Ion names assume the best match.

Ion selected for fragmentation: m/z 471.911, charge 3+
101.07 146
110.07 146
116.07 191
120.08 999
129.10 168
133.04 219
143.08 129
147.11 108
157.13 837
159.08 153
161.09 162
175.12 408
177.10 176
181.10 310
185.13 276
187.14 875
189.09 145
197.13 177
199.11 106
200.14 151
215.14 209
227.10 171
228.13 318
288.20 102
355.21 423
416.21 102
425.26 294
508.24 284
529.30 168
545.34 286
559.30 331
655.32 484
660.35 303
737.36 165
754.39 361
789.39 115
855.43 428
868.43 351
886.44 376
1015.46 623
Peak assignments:
m/z 110.07: Imm-H
m/z 133.04: Imm-C(cam)
m/z 157.13: a2
m/z 175.12: y1
m/z 185.13: b2
m/z 187.14: internal LT-CO
m/z 197.13: internal LT-H2O
m/z 215.14: internal LT
m/z 288.20: y2
m/z 425.26: y3
m/z 508.24: y8++
m/z 559.30: b5
m/z 655.32: y5
m/z 660.35: b6
m/z 737.36: y6-NH3
m/z 754.39: y6
m/z 855.43: y7
m/z 1015.46: y8
Call: ALTIC[Carbamidomethyl]TVS[Formyl]DHIR
Estimated probability: 90%
Elemental formula: C59H100N18O20S; Theoretical neutral mass: 1412.7082 Da; Share of listed intensity explained: 55%; Observed mass: 1412.711 Da; Stretches of unproven order: A1-L2, T3-I4, S8-D9

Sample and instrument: The sample derives from Enterobacter cloacae. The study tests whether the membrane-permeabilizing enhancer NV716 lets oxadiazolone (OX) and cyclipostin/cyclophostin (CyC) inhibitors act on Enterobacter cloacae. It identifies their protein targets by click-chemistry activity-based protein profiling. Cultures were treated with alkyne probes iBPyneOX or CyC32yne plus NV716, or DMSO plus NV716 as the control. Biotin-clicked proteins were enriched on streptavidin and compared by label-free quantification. The sample: strain: ATCC 23355; material: cell lysate; extract: streptavidin enrichment of click-labelled proteins. The digestion used trypsin. Spectrometer: Q Exactive Plus. Fragment peaks have been charge-reduced to 1+ wherever their charge could be determined.